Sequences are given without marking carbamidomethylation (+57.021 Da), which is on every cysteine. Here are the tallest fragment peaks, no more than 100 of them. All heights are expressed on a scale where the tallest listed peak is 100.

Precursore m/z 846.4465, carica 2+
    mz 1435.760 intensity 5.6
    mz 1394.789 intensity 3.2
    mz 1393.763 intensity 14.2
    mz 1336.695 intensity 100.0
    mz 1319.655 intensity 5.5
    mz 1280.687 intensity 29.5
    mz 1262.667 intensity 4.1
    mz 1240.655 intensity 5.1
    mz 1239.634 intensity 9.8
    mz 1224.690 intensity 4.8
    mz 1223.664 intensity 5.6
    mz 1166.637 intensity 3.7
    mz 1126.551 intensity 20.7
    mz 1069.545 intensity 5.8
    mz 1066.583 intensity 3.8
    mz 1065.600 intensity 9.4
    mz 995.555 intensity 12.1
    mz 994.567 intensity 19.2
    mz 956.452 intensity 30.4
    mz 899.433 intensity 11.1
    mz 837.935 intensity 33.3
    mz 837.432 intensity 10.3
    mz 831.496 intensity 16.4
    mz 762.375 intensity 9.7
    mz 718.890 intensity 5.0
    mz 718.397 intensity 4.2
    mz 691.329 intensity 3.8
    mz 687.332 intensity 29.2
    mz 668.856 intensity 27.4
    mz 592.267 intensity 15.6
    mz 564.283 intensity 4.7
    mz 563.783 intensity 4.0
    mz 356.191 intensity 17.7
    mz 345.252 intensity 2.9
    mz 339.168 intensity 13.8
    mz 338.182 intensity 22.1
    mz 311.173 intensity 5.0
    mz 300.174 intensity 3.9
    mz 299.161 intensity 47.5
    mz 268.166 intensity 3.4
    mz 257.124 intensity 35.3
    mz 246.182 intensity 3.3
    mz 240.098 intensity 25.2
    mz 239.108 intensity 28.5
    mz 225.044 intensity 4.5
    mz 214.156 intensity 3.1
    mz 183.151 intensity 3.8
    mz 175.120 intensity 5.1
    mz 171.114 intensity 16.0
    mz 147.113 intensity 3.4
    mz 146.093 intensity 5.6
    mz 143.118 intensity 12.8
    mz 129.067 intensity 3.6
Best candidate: QQVPLGLGHAVWCAR
Assignment confidence: 99%
Formula: C75H118N24O19S
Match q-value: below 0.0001
Protein's organism: Brucella abortus
Residues the ladder does not order: W12-A14
Peak assignments: 175.12 (y1); 592.27 (y4); 691.33 (y5); 762.38 (y6); 899.43 (y7); 956.45 (y8); 1069.55 (y9); 1126.55 (y10); 563.78 (y10(2+)); 1239.63 (y11); 1336.70 (y12); 668.86 (y12(2+)); 1435.76 (y13); 718.40 (y13(2+)); 257.12 (b2); 356.19 (b3); 1319.66 (y12-17); 240.10 (b2-17); 338.18 (b3-18); 339.17 (b3-17); 837.43 (prec-18(2+)); 837.94 (prec-17(2+)); 268.17 (PLG internal); 564.28 (y10(2+) 13C)
Apparently also in the isolation window: AVQIGGTAYGTTQVVVK, 2+, precursor 846.47. Ions: 147.11 (y1); 171.11 (b2); 246.18 (y2); 345.25 (y3); 831.50 (y8); 1065.60 (y10); 1166.64 (y11); 1223.66 (y12); 1280.69 (y13); 1393.76 (y14)

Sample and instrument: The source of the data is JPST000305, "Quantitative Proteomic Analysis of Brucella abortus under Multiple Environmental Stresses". The biological source of the sample is Brucella abortus. Cells were washed, sonicated in lysis buffer, then proteins were reduced, alkylated and trypsin-digested in solution. Nano-LC C18, 195 min gradient, Q Exactive HF, data-dependent top-15 HCD, label-free quantification with Proteome Discoverer/SEQUEST. The sample: strain: 104-M; material: cells. Peptides were produced with trypsin as the protease.